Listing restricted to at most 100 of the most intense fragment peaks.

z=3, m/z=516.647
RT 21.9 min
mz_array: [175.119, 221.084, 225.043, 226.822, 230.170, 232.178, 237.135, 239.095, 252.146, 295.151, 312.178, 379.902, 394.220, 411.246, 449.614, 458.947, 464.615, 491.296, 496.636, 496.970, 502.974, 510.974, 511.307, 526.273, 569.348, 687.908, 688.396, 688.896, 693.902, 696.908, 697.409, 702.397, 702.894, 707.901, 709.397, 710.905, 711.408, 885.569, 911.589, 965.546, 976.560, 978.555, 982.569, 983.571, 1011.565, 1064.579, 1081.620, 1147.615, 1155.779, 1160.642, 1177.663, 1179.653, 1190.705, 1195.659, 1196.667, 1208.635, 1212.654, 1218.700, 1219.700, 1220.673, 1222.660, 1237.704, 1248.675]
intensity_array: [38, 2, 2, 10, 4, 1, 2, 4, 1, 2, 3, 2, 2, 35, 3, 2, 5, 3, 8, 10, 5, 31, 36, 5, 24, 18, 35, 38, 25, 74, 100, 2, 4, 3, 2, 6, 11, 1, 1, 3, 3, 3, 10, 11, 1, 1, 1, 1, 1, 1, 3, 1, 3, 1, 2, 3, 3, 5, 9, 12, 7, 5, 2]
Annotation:
| m/z | ion |
|---|---|
| 175.119 | y1 |
| 511.307 | p-NH3^3 13C |
| 411.246 | y3 |
| 510.974 | p-NH3^3 |
| 569.348 | b4^2 |
| 526.273 | y4 |
| 312.178 | y2 |
| 295.151 | y2-NH3 |
| 394.220 | y3-NH3 |
Peptide candidates:
  (+304.21)-K(+304.21)REDVHR, very likely
PTMs: a TMTpro tag on the N-terminus and a TMTpro tag on K1 | Formula: C54[13C]14H116N18[15N]4O18 | Monoisotopic mass: 1546.9189 Da | Bond coverage: 4 of 6

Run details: Protein digestion was performed with trypsin. Spectrometer: Orbitrap Fusion Lumos.